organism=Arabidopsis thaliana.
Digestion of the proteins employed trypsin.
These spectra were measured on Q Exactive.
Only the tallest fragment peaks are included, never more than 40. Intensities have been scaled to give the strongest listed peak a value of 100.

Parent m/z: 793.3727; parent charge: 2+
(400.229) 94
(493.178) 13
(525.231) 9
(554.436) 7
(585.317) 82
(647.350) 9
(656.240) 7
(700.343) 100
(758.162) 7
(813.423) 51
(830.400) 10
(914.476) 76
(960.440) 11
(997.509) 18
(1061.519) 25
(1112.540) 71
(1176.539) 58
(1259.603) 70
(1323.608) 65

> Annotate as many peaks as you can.
400.229 [y(4)] | 585.317 [y(6)] | 700.343 [y(7)] | 813.423 [y(8)] | 914.476 [y(9)] | 1061.519 [y(10)] | 1176.539 [y(11)] | 1323.608 [y(12)] | 525.231 [b(4)] | 997.509 [y(10)-64] | 1112.540 [y(11)-64] | 1259.603 [y(12)-64]

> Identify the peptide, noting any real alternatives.
1) VYFDM[Oxidation]TIDGQPAGR [firm]

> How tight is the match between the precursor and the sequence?
Taking 793.3694 as the calculated m/z, the error equals +4.2 ppm.

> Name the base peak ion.
It is y(7) at m/z 700.343: the last 7 residues (DGQPAGR), charge 1+.

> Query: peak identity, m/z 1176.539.
m/z 1176.539 corresponds to y(11), i.e. the last 11 residues (DMTIDGQPAGR), charge 1+.

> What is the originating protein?
Peptidyl-prolyl cis-trans isomerase CYP18-3 (CYP18-3, P34790), residues 6 to 19.